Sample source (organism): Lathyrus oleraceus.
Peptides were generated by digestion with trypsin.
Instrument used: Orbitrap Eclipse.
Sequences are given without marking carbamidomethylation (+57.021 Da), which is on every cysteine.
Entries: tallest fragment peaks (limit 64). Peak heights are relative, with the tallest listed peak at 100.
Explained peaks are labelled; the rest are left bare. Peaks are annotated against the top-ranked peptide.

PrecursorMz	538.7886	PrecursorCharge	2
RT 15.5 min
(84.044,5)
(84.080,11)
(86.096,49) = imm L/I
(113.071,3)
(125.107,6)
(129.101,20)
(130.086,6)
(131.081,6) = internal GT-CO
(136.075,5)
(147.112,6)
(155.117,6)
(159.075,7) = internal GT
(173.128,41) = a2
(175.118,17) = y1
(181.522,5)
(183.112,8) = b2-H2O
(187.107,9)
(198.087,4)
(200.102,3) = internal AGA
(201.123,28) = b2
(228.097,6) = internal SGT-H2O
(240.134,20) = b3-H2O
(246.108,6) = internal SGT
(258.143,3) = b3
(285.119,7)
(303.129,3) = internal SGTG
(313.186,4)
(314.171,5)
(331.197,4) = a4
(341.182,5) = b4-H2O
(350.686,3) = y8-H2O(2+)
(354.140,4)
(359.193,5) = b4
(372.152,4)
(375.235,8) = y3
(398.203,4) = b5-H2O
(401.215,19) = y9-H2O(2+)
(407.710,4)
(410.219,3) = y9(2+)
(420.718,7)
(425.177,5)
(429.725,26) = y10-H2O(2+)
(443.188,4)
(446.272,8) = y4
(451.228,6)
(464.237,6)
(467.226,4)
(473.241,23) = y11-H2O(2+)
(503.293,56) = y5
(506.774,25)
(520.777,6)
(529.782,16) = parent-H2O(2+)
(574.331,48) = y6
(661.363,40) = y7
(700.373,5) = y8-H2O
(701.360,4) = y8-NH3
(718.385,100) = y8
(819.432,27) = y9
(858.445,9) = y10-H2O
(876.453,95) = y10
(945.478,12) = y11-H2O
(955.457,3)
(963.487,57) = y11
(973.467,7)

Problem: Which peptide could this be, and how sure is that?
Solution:
- LSGTGSAGATVR (very high)

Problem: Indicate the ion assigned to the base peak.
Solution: mz=718.385; ion=y8; description=the last 8 residues (GSAGATVR), charge 1+

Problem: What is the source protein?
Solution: Phosphoglucomutase, chloroplastic (PGMP, Q9SM59, Pisum sativum), residues 568 to 579 (other genes whose proteins hold it: 2).